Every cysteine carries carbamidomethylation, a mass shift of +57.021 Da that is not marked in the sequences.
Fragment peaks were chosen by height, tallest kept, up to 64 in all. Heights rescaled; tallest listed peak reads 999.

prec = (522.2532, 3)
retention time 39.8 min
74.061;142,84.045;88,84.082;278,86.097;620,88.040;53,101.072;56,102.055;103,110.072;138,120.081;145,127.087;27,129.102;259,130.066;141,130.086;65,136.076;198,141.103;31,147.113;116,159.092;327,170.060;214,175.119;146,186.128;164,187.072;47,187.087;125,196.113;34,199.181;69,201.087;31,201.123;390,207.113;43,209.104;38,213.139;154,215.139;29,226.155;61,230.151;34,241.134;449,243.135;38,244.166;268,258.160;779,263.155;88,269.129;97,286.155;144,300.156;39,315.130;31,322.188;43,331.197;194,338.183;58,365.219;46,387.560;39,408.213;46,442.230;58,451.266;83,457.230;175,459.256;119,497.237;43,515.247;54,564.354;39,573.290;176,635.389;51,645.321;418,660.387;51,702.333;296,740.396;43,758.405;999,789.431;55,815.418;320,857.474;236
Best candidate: AHFGSEDGEAIIYR (prob. 90%)
Modifications: none
Theoretical neutral mass: 1563.7318 Da
Mass error: +3.8 ppm
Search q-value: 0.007
Fragment ions:
175.119  y1
338.183  y2
451.266  y3
564.354  y4
635.389  y5
209.104  b2
84.045  imm. E-H2O
86.097  imm. L/I
88.040  imm. D
102.055  imm. E
110.072  imm. H
120.081  imm. F
136.076  imm. Y
Probably co-isolated: WVLGEQSPK (2+, m/z 522.28): y1 147.113, y2 244.166, b2 286.155, y3 331.197, y4 459.256, y6 645.321, y7 758.405, y8 857.474

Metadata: The sample: organism: Treponema phagedenis; material: cell pellet. The digest was prepared with trypsin. The experiment used Q Exactive as its mass spectrometer.